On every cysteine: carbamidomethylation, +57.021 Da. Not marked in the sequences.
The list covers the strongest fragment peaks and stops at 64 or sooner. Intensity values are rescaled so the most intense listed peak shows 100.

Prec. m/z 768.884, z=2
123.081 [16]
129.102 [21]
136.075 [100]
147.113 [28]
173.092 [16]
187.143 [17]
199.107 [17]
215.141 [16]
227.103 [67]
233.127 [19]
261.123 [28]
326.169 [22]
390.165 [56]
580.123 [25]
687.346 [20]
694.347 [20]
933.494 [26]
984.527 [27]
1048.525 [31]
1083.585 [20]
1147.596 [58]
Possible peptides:
- YPEVDDVVM(+15.99)VQVK, probability 0.99
Monoisotopic mass: 1535.7541 Da
Backbone bonds with an ion: 6 of 12
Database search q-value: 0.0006
From protein: S1 motif domain-containing protein (CHLRE_12g490000v5, A0A2K3D261)
Residues: 14-26
Observed mass: 1535.753 Da
Explained peaks: 147.113 y1 | 933.494 y8 | 1048.525 y9 | 1147.596 y10 | 687.346 y12²⁺ | 261.123 b2 | 390.165 b3 | 129.102 y1-H2O | 984.527 y9-CH4SO | 233.127 a2 | 199.107 internal-PE-CO | 227.103 internal-PE | 326.169 internal-PEV | 136.075 imm Y

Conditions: Taxonomy: Chlamydomonas reinhardtii. Experimental condition: material: soluble secretome of mating gametes; extract: SDS-PAGE gel slice, tryptic digest. The protein sample was treated with trypsin for digestion. The data come from Orbitrap Fusion.